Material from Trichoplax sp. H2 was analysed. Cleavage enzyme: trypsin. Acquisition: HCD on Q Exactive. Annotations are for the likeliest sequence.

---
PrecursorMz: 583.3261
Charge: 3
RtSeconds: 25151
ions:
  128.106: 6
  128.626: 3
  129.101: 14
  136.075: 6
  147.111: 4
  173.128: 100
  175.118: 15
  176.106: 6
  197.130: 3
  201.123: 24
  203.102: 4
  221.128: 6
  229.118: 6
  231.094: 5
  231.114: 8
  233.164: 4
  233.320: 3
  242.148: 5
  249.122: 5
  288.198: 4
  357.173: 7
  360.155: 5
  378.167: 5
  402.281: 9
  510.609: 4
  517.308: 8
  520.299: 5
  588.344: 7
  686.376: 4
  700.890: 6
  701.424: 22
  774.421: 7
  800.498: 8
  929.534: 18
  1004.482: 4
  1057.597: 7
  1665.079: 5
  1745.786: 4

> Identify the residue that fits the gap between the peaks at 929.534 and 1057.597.
They sit 128.063 apart, and that matches glutamine (Q) (residue mass 128.059).

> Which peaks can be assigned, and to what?
173.128 = a2 | 175.118 = y1 | 201.123 = b2 | 221.128 = FT-CO internal | 229.118 = EV internal | 231.114 = FT-H2O internal | 242.148 = LQ internal | 249.122 = FT internal | 357.173 = QEV internal | 360.155 = FTE-H2O internal | 378.167 = FTE internal | 402.281 = y3 | 517.308 = y4 | 520.299 = y9-H2O++ | 588.344 = y5 | 700.890 = y12++ | 701.424 = y6 | 774.421 = y13++ | 800.498 = y7 | 929.534 = y8 | 1057.597 = y9

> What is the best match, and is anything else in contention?
SIFTELQEVLADVKR (secure, 99%)

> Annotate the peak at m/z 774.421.
m/z: 774.421 | Ion: y13++ | Description: the last 13 residues (FTELQEVLADVKR), charge 2+